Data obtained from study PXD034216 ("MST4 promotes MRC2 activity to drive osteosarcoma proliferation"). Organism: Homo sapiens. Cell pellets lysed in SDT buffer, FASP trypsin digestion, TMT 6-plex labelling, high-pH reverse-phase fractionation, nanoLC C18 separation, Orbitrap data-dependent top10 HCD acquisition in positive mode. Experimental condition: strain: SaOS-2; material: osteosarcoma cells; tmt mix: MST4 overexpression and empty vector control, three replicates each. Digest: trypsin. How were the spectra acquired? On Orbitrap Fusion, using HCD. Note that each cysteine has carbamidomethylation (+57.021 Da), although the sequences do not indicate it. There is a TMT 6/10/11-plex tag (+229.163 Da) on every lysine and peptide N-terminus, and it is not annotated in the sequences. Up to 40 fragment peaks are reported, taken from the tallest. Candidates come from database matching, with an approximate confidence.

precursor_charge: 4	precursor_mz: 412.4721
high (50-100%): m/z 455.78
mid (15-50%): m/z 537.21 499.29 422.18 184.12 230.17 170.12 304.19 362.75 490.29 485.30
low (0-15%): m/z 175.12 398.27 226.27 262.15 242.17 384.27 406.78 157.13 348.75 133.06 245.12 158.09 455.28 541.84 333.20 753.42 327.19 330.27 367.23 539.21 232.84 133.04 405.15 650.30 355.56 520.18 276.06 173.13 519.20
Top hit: HKADSLDCSR - secure
Modifications: only the fixed ones
Chemical formula: C62[13C]8H117N19[15N]2O22S
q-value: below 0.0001
Precursor neutral mass: 1645.859 Da
Residues the ladder does not order: none
Peaks accounted for: 133.04: Imm-C(cam), 158.09: y1-NH3, 175.12: y1, 184.12: b1²⁺, 230.17: whole tag, 242.17: b2³⁺, 245.12: y2-NH3, 262.15: y2, 276.06: internal DC, 304.19: b4³⁺, 333.20: b5³⁺, 362.75: b2²⁺, 367.23: b1, 398.27: b3²⁺, 405.15: y3-NH3, 422.18: y3, 455.78: b4²⁺, 490.29: b5-H2O²⁺, 499.29: b5²⁺, 519.20: y4-H2O, 520.18: y4-NH3, 537.21: y4, 650.30: y5